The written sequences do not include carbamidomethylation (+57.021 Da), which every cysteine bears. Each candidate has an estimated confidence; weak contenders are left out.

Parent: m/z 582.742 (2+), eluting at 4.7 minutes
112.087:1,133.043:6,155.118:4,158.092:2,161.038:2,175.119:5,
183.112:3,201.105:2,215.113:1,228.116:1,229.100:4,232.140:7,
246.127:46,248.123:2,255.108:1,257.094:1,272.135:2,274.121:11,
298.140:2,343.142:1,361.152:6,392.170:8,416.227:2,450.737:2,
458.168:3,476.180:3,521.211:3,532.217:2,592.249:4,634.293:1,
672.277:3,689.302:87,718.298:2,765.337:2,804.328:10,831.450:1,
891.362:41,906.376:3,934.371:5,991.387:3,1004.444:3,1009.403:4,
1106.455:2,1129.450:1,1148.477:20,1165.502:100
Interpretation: CLSDPAEGCR
How sure: 0.98
Mods: only the fixed ones
Matched intensity: 57%
Precursor neutral mass: 1163.469 Da
Residues whose order the peaks leave open: G8-C9
Identified fragments: imm R-NH3 at 112.087, a1 at 133.043, y1-NH3 at 158.092, y1 at 175.119, a2 at 246.127, b2 at 274.121, internal PAE at 298.140, b3-H2O at 343.142, b3 at 361.152, y3 at 392.170, b4-H2O at 458.168, b4 at 476.180, y4 at 521.211, y5 at 592.249, y6-NH3 at 672.277, y6 at 689.302, y7 at 804.328, y8 at 891.362, y9 at 1004.444
Likely also present: RDEMWSEGR (2+, m/z 583.26): y2 at 232.140, b2 at 272.135, b4 at 532.217, y5 at 634.293, b5 at 718.298, y6 at 765.337, b7 at 934.371, b8 at 991.387, y8 at 1009.403

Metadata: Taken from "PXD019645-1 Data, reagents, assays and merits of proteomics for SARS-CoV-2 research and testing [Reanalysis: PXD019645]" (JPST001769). The proteins underwent trypsin digestion. The instrument used was Orbitrap Fusion Lumos.